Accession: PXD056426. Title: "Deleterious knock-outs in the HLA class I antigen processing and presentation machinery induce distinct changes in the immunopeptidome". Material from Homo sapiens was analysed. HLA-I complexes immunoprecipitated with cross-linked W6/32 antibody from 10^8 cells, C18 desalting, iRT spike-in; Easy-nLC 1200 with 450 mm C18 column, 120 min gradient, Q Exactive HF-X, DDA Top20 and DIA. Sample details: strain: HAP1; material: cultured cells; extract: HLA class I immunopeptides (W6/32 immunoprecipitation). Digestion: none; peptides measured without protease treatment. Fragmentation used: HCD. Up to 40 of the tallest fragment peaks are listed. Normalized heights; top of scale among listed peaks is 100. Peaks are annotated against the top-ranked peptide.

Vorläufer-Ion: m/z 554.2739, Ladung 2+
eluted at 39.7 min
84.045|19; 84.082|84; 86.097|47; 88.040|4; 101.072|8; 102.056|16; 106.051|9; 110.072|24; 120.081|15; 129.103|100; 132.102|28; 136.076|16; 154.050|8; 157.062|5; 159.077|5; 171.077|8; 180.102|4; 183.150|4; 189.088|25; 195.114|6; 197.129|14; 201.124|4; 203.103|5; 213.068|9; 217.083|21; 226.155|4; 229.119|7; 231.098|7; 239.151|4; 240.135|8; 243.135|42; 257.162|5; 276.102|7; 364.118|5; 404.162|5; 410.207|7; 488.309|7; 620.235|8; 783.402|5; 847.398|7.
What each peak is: 132.102 [y1]; 488.309 [y4]; 217.083 [b2]; 364.118 [b3]; 620.235 [b5]; 847.398 [b7]; 243.135 [y2-18]; 783.402 [b7-64]; 189.088 [a2]; 404.162 [internal-M(+15.99)QQ]; 84.045 [immonium E-18]; 84.082 [immonium K-17]; 86.097 [immonium L/I]; 101.072 [immonium Q]; 102.056 [immonium E]
Proposed peptide: SEM(+15.99)QQKVEL
Conf.: high, 99%
Mods: oxidation on M3
Monoisotopic mass: 1106.5278 Da
Mass error: +4.9 ppm
Bond coverage: 5 of 8
Protein match: Ninein (NIN, Q8N4C6)
Location: 1503-1511